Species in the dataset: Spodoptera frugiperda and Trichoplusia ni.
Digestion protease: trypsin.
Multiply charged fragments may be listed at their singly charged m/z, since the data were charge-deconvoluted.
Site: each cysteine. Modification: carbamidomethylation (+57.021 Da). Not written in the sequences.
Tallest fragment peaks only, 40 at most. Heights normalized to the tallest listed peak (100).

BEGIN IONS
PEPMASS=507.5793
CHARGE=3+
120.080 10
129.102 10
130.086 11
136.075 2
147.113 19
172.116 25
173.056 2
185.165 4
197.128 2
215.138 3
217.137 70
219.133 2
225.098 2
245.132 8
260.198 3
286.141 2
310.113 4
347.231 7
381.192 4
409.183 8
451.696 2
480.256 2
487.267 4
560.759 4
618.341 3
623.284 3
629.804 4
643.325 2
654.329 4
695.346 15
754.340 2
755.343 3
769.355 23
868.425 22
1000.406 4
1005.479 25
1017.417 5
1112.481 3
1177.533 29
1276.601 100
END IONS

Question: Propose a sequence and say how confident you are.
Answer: MIVGDHVDCFSIK (very strong)

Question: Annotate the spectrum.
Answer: imm F (120.08) | y1-H2O (129.10) | y1-NH3 (130.09) | y1 (147.11) | GD internal (173.06) | a2 (217.14) | b2 (245.13) | y2 (260.20) | GDH internal (310.11) | y3 (347.23) | VGDH internal (409.18) | y9^2+ (560.76) | y11-H2O^2+ (629.80) | y5 (654.33) | y12^2+ (695.35) | y6 (769.36) | y7 (868.43) | y8 (1005.48) | y10 (1177.53) | y11 (1276.60)

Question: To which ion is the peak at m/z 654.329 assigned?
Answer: m/z 654.329 is y5: the last 5 residues (CFSIK), charge 1+.

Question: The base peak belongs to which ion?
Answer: The signal at m/z 1276.601 corresponds to y11, namely the last 11 residues (VGDHVDCFSIK), charge 1+.

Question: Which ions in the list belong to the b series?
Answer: b2.